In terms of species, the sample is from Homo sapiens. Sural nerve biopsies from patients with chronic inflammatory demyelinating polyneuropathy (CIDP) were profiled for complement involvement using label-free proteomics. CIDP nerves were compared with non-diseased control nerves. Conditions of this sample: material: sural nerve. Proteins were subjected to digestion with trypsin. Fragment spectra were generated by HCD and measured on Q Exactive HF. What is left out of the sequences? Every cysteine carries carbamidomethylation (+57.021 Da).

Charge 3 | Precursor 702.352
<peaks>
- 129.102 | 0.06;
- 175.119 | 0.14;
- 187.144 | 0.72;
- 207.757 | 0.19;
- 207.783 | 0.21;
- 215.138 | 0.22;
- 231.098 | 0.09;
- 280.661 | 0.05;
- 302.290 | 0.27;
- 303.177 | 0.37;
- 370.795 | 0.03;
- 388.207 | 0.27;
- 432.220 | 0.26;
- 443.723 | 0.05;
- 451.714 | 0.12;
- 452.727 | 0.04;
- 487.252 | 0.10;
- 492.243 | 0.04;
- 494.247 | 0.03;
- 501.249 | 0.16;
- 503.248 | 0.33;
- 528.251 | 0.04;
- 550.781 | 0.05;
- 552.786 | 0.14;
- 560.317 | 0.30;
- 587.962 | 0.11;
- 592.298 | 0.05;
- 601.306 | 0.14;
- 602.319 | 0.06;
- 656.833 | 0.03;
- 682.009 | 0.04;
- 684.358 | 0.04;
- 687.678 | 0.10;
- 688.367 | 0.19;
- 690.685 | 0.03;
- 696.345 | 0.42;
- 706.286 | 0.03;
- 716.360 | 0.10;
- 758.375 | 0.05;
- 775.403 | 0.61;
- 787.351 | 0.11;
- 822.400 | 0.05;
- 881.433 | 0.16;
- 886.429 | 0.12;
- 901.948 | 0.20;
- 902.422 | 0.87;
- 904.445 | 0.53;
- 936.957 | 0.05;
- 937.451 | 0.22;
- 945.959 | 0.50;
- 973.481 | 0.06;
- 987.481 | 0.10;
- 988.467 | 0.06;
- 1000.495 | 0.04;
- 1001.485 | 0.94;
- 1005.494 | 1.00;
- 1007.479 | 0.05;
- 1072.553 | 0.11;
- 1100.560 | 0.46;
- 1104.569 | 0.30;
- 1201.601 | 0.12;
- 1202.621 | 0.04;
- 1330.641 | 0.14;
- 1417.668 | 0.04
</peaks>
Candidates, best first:
* TIETRN[+0.9840]GEVVTESQKEQR [90%]
Modifications: deamidation on N6
Molecular formula: C85H145N27O35
Source protein: Peripherin (PRPH, P41219)
Position in protein: 442-459
Species: Homo sapiens
Order not shown by the fragments: T1-I2, T4-N6, G7-E8
Fragment matches:
<peaks>
- 129.102 | 0.06 = unknown;
- 175.119 | 0.14 = y1;
- 187.144 | 0.72 = a2;
- 207.757 | 0.19 = unknown;
- 207.783 | 0.21 = unknown;
- 215.138 | 0.22 = b2;
- 231.098 | 0.09 = ET internal;
- 280.661 | 0.05 = y4++;
- 302.290 | 0.27 = unknown;
- 303.177 | 0.37 = y2;
- 370.795 | 0.03 = unknown;
- 388.207 | 0.27 = y6++;
- 432.220 | 0.26 = y3;
- 443.723 | 0.05 = y7-H2O++;
- 451.714 | 0.12 = b8++;
- 452.727 | 0.04 = y7++;
- 487.252 | 0.10 = unknown;
- 492.243 | 0.04 = b9-H2O++;
- 494.247 | 0.03 = y8-H2O++;
- 501.249 | 0.16 = b9++;
- 503.248 | 0.33 = y8++;
- 528.251 | 0.04 = unknown;
- 550.781 | 0.05 = b10++;
- 552.786 | 0.14 = y9++;
- 560.317 | 0.30 = y4;
- 587.962 | 0.11 = y15+++;
- 592.298 | 0.05 = b11-H2O++;
- 601.306 | 0.14 = b11++;
- 602.319 | 0.06 = y10++;
- 656.833 | 0.03 = unknown;
- 682.009 | 0.04 = unknown;
- 684.358 | 0.04 = unknown;
- 687.678 | 0.10 = unknown;
- 688.367 | 0.19 = y5;
- 690.685 | 0.03 = unknown;
- 696.345 | 0.42 = p-H2O+++;
- 706.286 | 0.03 = unknown;
- 716.360 | 0.10 = b6;
- 758.375 | 0.05 = y6-NH3;
- 775.403 | 0.61 = y6;
- 787.351 | 0.11 = unknown;
- 822.400 | 0.05 = y14-NH3++;
- 881.433 | 0.16 = y15++;
- 886.429 | 0.12 = y7-H2O;
- 901.948 | 0.20 = b16++;
- 902.422 | 0.87 = b8;
- 904.445 | 0.53 = y7;
- 936.957 | 0.05 = y16-H2O++;
- 937.451 | 0.22 = y16-NH3++;
- 945.959 | 0.50 = y16++;
- 973.481 | 0.06 = unknown;
- 987.481 | 0.10 = y8-H2O;
- 988.467 | 0.06 = y8-NH3;
- 1000.495 | 0.04 = unknown;
- 1001.485 | 0.94 = b9;
- 1005.494 | 1.00 = y8;
- 1007.479 | 0.05 = unknown;
- 1072.553 | 0.11 = unknown;
- 1100.560 | 0.46 = b10;
- 1104.569 | 0.30 = y9;
- 1201.601 | 0.12 = b11;
- 1202.621 | 0.04 = unknown;
- 1330.641 | 0.14 = b12;
- 1417.668 | 0.04 = b13
</peaks>